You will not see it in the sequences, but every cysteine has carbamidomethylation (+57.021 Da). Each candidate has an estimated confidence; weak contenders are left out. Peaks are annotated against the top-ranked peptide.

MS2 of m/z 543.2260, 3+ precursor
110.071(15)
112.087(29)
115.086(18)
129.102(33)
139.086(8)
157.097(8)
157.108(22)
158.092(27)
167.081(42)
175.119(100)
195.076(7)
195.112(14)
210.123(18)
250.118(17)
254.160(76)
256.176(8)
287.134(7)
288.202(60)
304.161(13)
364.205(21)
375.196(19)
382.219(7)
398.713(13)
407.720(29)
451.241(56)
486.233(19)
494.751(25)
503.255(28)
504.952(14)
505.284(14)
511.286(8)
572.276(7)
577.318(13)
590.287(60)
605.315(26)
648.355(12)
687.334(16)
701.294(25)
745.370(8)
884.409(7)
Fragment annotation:
  175.119 y1
  304.161 y2
  375.196 y3
  503.255 y4
  590.287 y5
  687.334 y6
  254.160 b2
  382.219 b3
  157.108 y1-H2O
  158.092 y1-NH3
  287.134 y2-NH3
  486.233 y4-NH3
  572.276 y5-H2O
  884.409 y9-H3PO4
  364.205 b3-H2O
  451.241 b4-H3PO4
  605.315 b6-H3PO4
  112.087 immonium R-NH3
Rank 1: RPQS(+79.97)PGAS(+79.97)PSQAER
Assignment confidence: secure
Chemical formula: C59H100N22O28P2; Monoisotopic mass: 1626.6553 Da; Precursor error: +0.6 ppm; Share of listed intensity explained: 57%; Protein's organism: Homo sapiens; Residues whose order the peaks leave open: R1-P2, S4-S8

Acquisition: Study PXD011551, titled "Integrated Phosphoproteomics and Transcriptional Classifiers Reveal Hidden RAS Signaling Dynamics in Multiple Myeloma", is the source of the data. The sample derives from Homo sapiens. The sample: health: multiple myeloma; strain: MM.1S; extract: phosphopeptide enrichment (Fe3+-IMAC). The sample was digested using trypsin. Acquired on Q Exactive Plus with HCD.